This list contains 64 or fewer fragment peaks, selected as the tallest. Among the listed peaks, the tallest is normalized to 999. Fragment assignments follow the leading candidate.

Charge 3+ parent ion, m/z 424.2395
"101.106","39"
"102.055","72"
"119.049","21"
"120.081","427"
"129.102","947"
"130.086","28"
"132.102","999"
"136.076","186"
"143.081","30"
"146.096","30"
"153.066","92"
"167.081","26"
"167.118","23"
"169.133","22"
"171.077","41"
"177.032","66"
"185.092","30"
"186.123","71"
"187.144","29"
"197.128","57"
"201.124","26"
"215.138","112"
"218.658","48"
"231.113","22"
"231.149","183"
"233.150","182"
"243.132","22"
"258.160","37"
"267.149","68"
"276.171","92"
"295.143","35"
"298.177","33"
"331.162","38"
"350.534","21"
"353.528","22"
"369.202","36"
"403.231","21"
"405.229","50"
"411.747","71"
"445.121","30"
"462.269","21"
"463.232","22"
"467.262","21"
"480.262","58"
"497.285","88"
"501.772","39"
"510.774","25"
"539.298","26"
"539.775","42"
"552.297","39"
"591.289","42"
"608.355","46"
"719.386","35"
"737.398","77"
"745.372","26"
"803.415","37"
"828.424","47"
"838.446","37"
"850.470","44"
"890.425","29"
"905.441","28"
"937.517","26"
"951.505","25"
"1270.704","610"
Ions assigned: 132.102: y1, 233.150: y2, 276.171: b2, 480.262: b4, 608.355: b5, 737.398: b6, 369.202: b6++, 937.517: b8, 215.138: y2-H2O, 258.160: b2-H2O, 405.229: b3-H2O, 463.232: b4-NH3, 719.386: b6-H2O, 510.774: b9-H2O++, 101.106: a1, 1270.704: prec, 102.055: immonium E, 120.081: immonium F
Sequence: KFFGKELSTTL
Match probability: 0.99
Modified residues: none
Monoisotopic mass: 1269.6969 Da
Error: -0.2 ppm
Intensity explained: 50%
Bonds covered: 7 of 10
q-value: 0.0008
From protein: Heat shock 70 kDa protein 4 (HSPA4, P34932)
Taxon: Homo sapiens
Measured neutral mass: 1269.697 Da
Residues whose order the peaks leave open: K1-F2, F3-G4, L7-S8

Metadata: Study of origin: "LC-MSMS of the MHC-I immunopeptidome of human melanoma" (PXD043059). The sample is from Homo sapiens. Digestion protocol: none (no protease). Run on orbitrap.